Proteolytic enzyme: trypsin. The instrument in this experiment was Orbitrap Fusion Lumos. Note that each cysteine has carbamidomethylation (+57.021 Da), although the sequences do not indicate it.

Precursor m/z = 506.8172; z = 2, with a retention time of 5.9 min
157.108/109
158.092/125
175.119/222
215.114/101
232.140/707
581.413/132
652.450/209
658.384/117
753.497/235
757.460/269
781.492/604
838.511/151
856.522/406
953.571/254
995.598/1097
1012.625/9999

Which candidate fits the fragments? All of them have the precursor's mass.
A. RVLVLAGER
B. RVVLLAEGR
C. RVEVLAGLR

B, sequence RVVLLAEGR.

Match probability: 99%
Fragment annotation: 157.108 is y1-H2O, 158.092 is y1-NH3, 175.119 is y1, 215.114 is y2-NH3, 232.140 is y2, 581.413 is b5, 652.450 is b6, 658.384 is y6, 753.497 is a7, 757.460 is y7, 781.492 is b7, 838.511 is b8, 856.522 is y8, 1012.625 is p